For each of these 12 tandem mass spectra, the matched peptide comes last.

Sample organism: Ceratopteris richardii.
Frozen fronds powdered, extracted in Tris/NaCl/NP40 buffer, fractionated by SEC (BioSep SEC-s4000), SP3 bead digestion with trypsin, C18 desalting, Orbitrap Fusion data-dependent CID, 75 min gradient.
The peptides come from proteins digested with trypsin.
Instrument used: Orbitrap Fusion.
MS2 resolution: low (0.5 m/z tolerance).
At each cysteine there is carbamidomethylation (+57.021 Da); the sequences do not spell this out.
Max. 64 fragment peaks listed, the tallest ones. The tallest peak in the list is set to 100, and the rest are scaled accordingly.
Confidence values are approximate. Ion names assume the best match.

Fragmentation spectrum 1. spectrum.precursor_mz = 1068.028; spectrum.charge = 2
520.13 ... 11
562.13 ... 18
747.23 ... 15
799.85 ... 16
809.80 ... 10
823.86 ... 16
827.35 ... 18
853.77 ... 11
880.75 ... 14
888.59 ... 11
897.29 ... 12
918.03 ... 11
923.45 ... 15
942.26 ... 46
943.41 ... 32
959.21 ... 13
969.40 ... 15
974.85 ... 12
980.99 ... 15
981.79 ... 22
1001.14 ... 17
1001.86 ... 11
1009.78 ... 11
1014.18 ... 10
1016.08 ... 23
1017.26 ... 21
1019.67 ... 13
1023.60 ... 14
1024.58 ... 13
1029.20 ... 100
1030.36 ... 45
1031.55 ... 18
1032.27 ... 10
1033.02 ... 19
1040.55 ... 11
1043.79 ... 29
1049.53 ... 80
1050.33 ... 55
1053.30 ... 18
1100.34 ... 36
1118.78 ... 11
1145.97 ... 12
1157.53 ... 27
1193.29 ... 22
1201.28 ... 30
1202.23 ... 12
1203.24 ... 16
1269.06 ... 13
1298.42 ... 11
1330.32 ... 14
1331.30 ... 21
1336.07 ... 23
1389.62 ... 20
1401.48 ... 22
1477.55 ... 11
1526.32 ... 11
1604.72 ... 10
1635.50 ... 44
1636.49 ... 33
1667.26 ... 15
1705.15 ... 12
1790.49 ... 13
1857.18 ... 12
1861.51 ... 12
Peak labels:
- y9, 942.26
- y10 +S, 1029.20
- y11 +A, 1100.34
- y12 +T, 1201.28
- y13 +E, 1330.32
- y14 +A, 1401.48
- y16 +SF, 1635.50
- b12, 1193.29
- y9 M+1, 943.41
- y10 M+1, 1030.36
- y12 M+1, 1202.23
- y16 M+1, 1636.49
Peptide: LESAVSFAETASPADIEAAQK
Confidence: 90%
Could also be: none found
Mods: none
Elemental formula: C92H147N23O35
Monoisotopic mass: 2134.0430 Da
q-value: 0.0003
Organism: Ceratopteris richardii

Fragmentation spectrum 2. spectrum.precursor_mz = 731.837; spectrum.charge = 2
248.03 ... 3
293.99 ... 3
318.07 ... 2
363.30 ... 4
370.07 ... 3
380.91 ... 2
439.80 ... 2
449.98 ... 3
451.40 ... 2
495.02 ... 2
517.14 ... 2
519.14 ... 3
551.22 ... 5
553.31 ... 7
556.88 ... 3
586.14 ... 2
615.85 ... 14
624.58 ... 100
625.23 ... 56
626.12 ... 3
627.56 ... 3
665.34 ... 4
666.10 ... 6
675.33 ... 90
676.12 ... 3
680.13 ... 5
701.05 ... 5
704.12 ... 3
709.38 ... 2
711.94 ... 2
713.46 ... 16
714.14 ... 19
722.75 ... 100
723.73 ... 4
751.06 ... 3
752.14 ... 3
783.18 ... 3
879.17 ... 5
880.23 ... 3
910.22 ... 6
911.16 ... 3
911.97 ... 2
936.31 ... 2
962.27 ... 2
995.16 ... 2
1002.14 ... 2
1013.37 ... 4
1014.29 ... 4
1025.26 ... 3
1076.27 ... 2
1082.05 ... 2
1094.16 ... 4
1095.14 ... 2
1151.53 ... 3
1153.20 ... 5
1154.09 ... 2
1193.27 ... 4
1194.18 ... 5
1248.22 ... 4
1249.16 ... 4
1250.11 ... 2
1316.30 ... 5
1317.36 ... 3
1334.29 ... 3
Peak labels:
- y2 +TK, 248.03
- y4 +SD, 449.98
- y5 +T, 551.22
- y6 +E, 680.13
- y7 +A, 751.06
- y8 +Q, 879.17
- y10 +SQ, 1094.16
- y12 +PG, 1248.22
- y12 2+, 624.58
- y13 2+ +T, 675.33
- b8, 783.18
- b10 +ET, 1013.37
- b13 +SDT, 1316.30
- y10-H2O, 1076.27
- y12-H2O 2+, 615.85
- b3-H2O, 293.99
- b10-H2O, 995.16
- p-H2O 2+, 722.75
- y8 M+1, 880.23
- y10 M+1, 1095.14
- y12 M+1, 1249.16
- b13 M+1, 1317.36
Peptide: [Acetyl]-ATPGSQQAETSDTK
Confidence: 99%
Could also be: none found
Mods: acetylation on the N-terminus
Elemental formula: C58H95N17O27
Monoisotopic mass: 1461.6583 Da
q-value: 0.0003
Organism: Ceratopteris richardii

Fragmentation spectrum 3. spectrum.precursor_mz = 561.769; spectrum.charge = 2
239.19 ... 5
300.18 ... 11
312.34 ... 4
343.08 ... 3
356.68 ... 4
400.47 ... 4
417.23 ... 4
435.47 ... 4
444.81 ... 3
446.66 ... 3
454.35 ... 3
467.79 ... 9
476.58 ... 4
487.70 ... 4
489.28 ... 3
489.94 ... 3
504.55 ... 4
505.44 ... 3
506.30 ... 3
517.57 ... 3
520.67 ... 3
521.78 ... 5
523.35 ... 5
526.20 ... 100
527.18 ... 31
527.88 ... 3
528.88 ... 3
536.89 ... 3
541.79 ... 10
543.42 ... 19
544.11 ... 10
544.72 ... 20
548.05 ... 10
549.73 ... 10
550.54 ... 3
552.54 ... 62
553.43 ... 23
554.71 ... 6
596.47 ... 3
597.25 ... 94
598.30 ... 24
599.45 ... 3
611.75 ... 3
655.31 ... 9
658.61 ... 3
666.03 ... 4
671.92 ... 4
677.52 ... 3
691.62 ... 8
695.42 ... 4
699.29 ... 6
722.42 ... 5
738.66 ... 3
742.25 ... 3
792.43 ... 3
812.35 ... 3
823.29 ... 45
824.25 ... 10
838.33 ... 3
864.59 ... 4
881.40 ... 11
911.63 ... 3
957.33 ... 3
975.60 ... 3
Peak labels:
- y5, 526.20
- y6 +E, 655.31
- y8 +PA, 823.29
- b3 +VAE, 300.18
- b6 +PAE, 597.25
- b10, 975.60
- p-H2O 2+, 552.54
- y5 M+1, 527.18
- b6 M+1, 598.30
- y8 M+1, 824.25
Peptide: VAEPAEPPPSE
Confidence: 90%
Could also be: none found
Mods: none
Elemental formula: C49H75N11O19
Monoisotopic mass: 1121.5241 Da
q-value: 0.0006
Organism: Ceratopteris richardii

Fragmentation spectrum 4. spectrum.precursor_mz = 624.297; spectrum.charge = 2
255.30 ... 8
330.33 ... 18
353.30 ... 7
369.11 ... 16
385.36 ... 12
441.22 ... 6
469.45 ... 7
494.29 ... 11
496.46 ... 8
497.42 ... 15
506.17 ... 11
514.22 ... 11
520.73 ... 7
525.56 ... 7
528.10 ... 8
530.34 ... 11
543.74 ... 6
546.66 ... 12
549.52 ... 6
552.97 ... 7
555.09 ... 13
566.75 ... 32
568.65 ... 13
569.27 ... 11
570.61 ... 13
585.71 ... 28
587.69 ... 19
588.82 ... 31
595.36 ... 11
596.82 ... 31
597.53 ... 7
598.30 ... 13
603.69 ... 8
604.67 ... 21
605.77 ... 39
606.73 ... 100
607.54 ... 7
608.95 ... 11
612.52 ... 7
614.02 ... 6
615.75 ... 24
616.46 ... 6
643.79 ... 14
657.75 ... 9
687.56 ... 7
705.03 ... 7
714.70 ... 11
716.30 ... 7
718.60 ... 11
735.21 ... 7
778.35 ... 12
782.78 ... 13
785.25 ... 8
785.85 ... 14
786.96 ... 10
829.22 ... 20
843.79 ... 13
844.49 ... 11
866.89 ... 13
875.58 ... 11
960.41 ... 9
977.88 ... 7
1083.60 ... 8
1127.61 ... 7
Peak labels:
- y6, 605.77
- y10 2+, 566.75
- b3 +DRL, 385.36
- b6 +EEA, 714.70
- b2-NH3, 255.30
- b4-H2O, 496.46
- b4-NH3, 497.42
- b10-H2O, 1083.60
- p-H2O 2+, 615.75
Peptide: DRLEEADSQGK
Confidence: 99%
Could also be: none found
Mods: none
Elemental formula: C49H82N16O22
Monoisotopic mass: 1246.5790 Da
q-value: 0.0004
Organism: Ceratopteris richardii

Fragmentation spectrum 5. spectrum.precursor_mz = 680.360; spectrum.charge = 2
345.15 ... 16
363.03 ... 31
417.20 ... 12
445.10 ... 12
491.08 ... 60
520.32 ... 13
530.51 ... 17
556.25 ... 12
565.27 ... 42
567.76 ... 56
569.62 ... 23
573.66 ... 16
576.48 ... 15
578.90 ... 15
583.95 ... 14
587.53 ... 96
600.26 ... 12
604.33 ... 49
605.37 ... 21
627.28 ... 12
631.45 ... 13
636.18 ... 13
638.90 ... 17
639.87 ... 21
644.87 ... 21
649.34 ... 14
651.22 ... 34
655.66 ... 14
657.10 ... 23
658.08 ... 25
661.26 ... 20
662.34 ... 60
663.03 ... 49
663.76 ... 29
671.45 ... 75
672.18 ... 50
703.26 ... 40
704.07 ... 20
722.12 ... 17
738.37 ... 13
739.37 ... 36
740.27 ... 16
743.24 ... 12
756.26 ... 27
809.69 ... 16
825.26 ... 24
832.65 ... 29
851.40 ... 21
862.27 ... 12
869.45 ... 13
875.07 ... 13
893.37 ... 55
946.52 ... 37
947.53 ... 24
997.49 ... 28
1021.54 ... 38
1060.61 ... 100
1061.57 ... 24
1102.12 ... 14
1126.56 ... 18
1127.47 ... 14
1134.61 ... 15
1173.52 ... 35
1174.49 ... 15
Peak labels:
- y3 +ESK, 363.03
- y4 +Q, 491.08
- y5 +L, 604.33
- y6 +V, 703.26
- y8 +NE, 946.52
- y9 +N, 1060.61
- y10 +I, 1173.52
- y10 2+, 587.53
- b6, 657.10
- b7 +V, 756.26
- b8 +L, 869.45
- b9 +Q, 997.49
- b10 +E, 1126.56
- y3-H2O, 345.15
- b7-H2O, 738.37
- b8-H2O, 851.40
- p-H2O 2+, 671.45
- p-NH3 2+, 672.18
- y5 M+1, 605.37
- y6 M+1, 704.07
- y8 M+1, 947.53
- y9 M+1, 1061.57
- b10 M+1, 1127.47
- y10 M+1, 1174.49
Peptide: SVINNEVLQESK
Confidence: 99%
Could also be: none found
Mods: none
Elemental formula: C57H98N16O22
Monoisotopic mass: 1358.7042 Da
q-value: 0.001
Organism: Ceratopteris richardii

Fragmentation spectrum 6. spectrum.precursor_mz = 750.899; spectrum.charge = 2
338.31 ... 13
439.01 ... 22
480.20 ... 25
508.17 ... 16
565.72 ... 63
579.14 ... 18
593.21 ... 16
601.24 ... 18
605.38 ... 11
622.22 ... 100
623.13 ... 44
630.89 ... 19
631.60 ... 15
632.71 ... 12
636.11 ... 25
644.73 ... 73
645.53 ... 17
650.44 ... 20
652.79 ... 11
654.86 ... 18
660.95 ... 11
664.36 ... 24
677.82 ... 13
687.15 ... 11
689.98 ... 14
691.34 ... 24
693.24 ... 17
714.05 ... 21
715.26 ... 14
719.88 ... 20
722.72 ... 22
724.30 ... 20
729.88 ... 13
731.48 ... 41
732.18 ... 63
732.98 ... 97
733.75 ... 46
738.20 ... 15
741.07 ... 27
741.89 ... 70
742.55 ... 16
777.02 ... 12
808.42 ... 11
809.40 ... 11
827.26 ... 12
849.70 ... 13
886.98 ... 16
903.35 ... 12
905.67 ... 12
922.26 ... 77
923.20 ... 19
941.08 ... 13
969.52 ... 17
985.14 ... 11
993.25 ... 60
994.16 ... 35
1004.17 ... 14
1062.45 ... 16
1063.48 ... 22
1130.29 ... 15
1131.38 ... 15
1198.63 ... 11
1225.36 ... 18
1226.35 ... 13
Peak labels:
- y3 +YTR, 439.01
- y6 +QQI, 808.42
- y7 +N, 922.26
- y8 +A, 993.25
- y9 +H, 1130.29
- y9 2+, 565.72
- y10 2+ +A, 601.24
- y11 2+ +S, 644.73
- b5, 508.17
- b6 +A, 579.14
- b7 +N, 693.24
- b10 +QQI, 1062.45
- b11 +Y, 1225.36
- a5, 480.20
- p-H2O 2+, 741.89
- y7 M+1, 923.20
- y8 M+1, 994.16
- b11 M+1, 1226.35
Peptide: LVSAHANQQIYTR
Confidence: 99%
Could also be: none found
Mods: none
Elemental formula: C65H105N21O20
Monoisotopic mass: 1499.7845 Da
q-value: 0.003
Organism: Ceratopteris richardii

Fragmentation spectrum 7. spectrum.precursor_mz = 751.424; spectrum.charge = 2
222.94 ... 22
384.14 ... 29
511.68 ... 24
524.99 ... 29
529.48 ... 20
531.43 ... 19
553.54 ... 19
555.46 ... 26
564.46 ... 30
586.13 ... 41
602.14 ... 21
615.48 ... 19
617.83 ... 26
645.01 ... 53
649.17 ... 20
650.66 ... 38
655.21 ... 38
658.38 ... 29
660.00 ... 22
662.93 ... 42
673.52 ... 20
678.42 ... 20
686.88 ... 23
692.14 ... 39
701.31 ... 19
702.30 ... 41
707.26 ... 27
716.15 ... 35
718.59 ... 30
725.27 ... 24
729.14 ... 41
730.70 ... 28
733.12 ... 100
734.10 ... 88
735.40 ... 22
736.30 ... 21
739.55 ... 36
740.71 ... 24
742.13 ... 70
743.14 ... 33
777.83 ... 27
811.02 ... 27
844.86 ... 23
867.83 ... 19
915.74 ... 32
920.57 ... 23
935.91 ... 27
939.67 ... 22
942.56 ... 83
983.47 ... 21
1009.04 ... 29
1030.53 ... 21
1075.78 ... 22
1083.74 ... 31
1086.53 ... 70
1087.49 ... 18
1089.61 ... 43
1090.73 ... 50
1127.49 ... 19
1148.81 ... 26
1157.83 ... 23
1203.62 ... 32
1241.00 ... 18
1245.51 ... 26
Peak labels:
- y9, 942.56
- y10 +F, 1089.61
- y11 +N, 1203.62
- b8, 716.15
- b12, 1127.49
- p-H2O 2+, 742.13
Peptide: IGAGNFGVANLLLDK
Confidence: 90%
Could also be: none found
Mods: none
Elemental formula: C68H112N18O20
Monoisotopic mass: 1500.8300 Da
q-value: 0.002
Organism: Ceratopteris richardii

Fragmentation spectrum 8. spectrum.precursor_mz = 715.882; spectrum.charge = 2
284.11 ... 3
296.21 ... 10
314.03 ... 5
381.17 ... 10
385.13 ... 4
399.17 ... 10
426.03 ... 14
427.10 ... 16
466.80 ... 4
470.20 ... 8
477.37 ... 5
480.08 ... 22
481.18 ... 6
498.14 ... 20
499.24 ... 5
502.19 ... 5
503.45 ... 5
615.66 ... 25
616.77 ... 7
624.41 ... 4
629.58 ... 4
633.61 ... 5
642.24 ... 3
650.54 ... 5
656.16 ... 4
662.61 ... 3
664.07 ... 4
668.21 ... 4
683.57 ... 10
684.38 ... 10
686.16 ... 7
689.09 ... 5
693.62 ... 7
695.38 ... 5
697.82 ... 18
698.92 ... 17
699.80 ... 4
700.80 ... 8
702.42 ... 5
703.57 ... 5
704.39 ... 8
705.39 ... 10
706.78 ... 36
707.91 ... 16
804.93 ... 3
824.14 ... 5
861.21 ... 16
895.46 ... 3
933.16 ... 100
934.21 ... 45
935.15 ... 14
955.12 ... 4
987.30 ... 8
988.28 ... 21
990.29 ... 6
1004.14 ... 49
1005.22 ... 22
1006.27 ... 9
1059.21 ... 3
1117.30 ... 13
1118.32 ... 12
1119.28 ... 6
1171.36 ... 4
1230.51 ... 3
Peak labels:
- y8, 933.16
- y9 +A, 1004.14
- y10 +L, 1117.30
- y11 +I, 1230.51
- y11 2+, 615.66
- b3 +VTI, 314.03
- b4 +L, 427.10
- b5 +A, 498.14
- b8 +PND, 824.14
- b11 +EAM[Oxidation], 1171.36
- y9-NH3, 987.30
- b5-H2O, 480.08
- a4, 399.17
- a5, 470.20
- p-H2O 2+, 706.78
- b5-H2O M+1, 481.18
- b5 M+1, 499.24
- y8 M+1, 934.21
- y9 M+1, 1005.22
Peptide: VTILAPNDEAM[Oxidation]LK
Confidence: 99%
Could also be: none found
Mods: oxidation on M11
Elemental formula: C62H107N15O21S
Monoisotopic mass: 1429.7487 Da
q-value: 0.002
Organism: Ceratopteris richardii

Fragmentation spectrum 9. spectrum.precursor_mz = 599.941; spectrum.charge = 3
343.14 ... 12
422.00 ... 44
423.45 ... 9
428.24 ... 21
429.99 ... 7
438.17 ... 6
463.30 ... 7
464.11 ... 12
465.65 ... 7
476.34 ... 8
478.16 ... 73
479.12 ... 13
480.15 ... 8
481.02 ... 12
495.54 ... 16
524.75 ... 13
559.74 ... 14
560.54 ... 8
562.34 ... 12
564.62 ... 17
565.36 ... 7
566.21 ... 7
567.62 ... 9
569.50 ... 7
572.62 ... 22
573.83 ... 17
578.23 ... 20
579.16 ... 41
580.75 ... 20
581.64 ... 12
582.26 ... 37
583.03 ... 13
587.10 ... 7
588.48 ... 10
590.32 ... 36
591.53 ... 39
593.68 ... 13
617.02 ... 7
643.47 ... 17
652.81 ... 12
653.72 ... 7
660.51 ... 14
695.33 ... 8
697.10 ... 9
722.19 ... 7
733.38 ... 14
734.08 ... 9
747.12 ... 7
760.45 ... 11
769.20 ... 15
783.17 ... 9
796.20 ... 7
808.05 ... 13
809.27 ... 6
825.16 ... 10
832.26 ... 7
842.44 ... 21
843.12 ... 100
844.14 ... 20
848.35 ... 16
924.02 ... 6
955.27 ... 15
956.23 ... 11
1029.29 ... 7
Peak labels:
- y5, 617.02
- y7 2+ +PE, 422.00
- y8 2+ +M[Oxidation], 495.54
- y10 2+ +GE, 588.48
- y11 2+ +Q, 652.81
- y14 3+ +NEH, 562.34
- b7, 808.05
- b8 +M[Oxidation], 955.27
- b8 2+, 478.16
- b10 2+ +PE, 591.53
- b10-H2O 2+, 582.26
- y7 or y14 2+, 843.12
- b8 M+1, 956.23
Peptide: INEHQGEM[Oxidation]PENQLDK
Confidence: 98%
Could also be: none found
Mods: oxidation on M8
Elemental formula: C73H116N22O29S
Monoisotopic mass: 1796.7999 Da
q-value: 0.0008
Organism: Ceratopteris richardii

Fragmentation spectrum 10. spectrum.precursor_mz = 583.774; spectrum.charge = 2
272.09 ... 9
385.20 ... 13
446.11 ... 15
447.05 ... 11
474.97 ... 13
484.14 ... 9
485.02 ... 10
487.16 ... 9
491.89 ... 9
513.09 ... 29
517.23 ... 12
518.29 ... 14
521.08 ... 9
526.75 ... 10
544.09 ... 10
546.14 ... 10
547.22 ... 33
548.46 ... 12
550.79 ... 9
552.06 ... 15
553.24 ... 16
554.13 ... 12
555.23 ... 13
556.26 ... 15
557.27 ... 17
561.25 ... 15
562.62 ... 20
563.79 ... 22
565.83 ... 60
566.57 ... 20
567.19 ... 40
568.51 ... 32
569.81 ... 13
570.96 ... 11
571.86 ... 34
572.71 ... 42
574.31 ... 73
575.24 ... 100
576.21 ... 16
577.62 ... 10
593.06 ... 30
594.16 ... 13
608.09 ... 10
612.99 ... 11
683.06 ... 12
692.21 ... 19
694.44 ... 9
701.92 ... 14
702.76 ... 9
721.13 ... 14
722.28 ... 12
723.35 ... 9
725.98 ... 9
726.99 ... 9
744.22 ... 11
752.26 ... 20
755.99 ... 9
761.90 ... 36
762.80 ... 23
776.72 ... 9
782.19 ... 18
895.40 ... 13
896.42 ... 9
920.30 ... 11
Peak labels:
- y4, 446.11
- y5 +F, 593.06
- y6 +V, 692.21
- y8 +DL, 920.30
- y9 2+ +D, 518.29
- b4, 474.97
- b6 +VF, 721.13
- y5 M+1, 594.16
Peptide: MDDLVFPSDK
Confidence: 99%
Could also be: none found
Mods: none
Elemental formula: C51H79N11O18S
Monoisotopic mass: 1165.5325 Da
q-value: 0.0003
Organism: Ceratopteris richardii

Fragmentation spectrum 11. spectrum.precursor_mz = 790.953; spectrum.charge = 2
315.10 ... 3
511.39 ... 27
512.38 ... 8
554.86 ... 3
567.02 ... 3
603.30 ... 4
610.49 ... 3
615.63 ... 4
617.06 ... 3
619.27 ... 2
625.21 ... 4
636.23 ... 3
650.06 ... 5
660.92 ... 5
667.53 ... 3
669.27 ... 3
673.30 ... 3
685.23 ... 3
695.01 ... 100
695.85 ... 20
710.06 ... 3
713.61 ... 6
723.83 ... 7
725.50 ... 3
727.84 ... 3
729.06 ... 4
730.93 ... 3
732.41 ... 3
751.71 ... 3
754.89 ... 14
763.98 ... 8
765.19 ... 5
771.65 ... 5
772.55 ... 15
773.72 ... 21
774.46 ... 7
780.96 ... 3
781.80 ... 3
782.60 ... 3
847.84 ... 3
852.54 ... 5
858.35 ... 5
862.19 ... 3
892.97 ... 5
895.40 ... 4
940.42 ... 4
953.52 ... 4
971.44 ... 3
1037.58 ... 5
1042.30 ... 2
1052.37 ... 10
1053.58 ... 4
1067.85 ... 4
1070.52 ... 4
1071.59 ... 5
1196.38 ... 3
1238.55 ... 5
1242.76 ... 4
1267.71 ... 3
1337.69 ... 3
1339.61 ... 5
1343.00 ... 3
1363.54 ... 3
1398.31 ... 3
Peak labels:
- y3 +APK, 315.10
- y5 +PV, 511.39
- y6 +V, 610.49
- y11, 1037.58
- b11, 858.35
- b12 +L, 971.44
- b13 +V, 1070.52
- b16 +PVA, 1337.69
- b8-H2O, 625.21
- b12-H2O, 953.52
- y5 M+1, 512.38
Peptide: SGAAVGTVSGALVPVAPK
Confidence: 90%
Could also be: none found
Mods: none
Elemental formula: C70H121N19O22
Monoisotopic mass: 1579.8934 Da
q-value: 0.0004
Organism: Ceratopteris richardii

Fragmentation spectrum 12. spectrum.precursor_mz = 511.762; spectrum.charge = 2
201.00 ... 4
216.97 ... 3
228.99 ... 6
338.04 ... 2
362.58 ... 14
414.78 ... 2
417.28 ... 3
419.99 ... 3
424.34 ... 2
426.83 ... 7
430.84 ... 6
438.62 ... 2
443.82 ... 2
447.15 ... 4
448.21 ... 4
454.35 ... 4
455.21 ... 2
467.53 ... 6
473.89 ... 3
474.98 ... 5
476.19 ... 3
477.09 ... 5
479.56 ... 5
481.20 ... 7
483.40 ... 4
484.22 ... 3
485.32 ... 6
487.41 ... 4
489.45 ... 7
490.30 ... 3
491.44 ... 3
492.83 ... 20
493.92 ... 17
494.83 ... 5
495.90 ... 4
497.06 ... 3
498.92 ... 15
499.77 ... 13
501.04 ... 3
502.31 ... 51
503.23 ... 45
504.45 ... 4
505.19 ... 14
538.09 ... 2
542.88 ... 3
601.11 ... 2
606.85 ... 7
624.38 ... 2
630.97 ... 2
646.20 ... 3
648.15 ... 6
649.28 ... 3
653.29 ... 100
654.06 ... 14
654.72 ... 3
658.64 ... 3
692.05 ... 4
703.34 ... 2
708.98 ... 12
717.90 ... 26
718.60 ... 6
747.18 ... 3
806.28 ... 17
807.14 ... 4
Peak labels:
- y5, 485.32
- y6 +Y, 648.15
- y8 +GT, 806.28
- b2 +SE, 216.97
- b5 +GTY, 538.09
- b7 +GP, 692.05
- p-H2O 2+, 502.31
- y6 M+1, 649.28
- y8 M+1, 807.14
Peptide: SEGTYGPAIK
Confidence: 90%
Could also be: none found
Mods: none
Elemental formula: C45H71N11O16
Monoisotopic mass: 1021.5080 Da
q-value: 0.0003
Organism: Ceratopteris richardii